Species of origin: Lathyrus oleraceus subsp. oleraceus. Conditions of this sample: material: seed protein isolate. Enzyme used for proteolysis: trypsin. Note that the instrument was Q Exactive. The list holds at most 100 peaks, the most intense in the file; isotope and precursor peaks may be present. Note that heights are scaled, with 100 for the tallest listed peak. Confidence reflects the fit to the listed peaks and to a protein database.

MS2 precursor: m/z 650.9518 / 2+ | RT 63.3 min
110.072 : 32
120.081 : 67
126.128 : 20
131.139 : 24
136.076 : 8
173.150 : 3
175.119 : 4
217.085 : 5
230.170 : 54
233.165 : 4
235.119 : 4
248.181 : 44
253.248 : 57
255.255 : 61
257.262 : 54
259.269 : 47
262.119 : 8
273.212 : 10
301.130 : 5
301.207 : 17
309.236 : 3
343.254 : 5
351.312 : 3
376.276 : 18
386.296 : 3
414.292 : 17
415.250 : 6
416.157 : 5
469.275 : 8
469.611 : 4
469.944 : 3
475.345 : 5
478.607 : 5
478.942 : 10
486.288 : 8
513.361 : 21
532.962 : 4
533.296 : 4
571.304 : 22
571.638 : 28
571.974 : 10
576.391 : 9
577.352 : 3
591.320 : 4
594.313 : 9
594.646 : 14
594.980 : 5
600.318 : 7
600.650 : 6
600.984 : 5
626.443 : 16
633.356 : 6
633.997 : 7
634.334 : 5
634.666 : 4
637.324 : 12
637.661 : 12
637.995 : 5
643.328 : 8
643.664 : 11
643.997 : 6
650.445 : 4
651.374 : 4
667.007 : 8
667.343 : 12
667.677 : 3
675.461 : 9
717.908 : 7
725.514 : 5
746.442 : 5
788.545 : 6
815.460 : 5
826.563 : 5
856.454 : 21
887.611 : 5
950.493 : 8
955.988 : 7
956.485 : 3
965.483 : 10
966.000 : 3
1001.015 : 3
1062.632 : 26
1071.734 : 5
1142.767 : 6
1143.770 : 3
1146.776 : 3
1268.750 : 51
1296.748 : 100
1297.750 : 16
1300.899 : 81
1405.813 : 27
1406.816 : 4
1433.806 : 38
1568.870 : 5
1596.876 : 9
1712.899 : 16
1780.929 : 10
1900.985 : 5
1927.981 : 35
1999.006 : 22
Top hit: (tmt)-AIVIVTVK(tmt)
Estimated probability: 0.90
Mods: a TMT 6/10/11-plex tag on the N-terminus and a TMT 6/10/11-plex tag on K8
Formula: C56[13C]8H115N11[15N]2O14
Calculated mass: 1299.8896 Da
Precursor error: -0.4 ppm
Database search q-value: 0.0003
Source protein: Cupin type-1 domain-containing protein (KIW84_056028, A0A9D4X1R0)
Residues: 307-314
Organism: Pisum sativum
Precursor neutral mass: 1299.889 Da
Order not fixed by the main ion series: none
Matched peaks: reporter (126.128), reporter (131.139), cleaved tag (230.170), a1 (273.212), b1 (301.207), y1 (376.276), a2 (386.296), b2 (414.292), y2 (475.345), b3 (513.361), y3 (576.391), b4 (626.443), y4 (675.461), b5 (725.514), y5 (788.545), b6 (826.563), y6 (887.611), p (1300.899)